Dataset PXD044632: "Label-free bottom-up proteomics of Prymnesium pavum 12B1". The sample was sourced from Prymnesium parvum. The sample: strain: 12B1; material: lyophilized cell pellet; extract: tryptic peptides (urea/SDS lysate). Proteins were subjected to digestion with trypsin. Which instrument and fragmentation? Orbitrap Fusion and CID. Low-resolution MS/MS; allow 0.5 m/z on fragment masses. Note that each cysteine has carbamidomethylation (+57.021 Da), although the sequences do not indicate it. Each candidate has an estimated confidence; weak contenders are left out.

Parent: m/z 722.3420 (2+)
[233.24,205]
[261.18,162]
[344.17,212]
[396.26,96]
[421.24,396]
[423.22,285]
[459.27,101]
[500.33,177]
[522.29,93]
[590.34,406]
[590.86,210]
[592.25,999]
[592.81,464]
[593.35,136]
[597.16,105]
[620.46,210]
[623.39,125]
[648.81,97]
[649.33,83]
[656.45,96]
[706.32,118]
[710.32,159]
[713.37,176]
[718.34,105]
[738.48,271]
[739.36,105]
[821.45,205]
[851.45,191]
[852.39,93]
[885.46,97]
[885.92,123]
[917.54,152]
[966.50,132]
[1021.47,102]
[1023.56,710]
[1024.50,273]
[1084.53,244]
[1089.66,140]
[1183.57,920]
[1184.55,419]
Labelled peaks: {"y10 2+": 592.25, "y10": 1183.57, "y9": 1023.56, "y10 isotope": 1184.55, "b3": 421.24, "y3": 423.22, "y9 isotope": 1024.50, "y6": 738.48, "a2": 233.24, "b7": 821.45, "y7": 851.45, "parent-H2O 2+": 713.37, "b2": 261.18, "y8": 966.50, "y5": 623.39, "b6": 706.32, "y6 isotope": 739.36, "b9": 1021.47, "y11 2+": 648.81, "y4": 522.29, "y7 isotope": 852.39}
Sequence: FLCGDLDTVFEK (99%)
Molecular formula: C65H98N14O21S
Backbone bonds with an ion: 9 of 11
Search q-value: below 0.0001
Protein's organism: Prymnesium parvum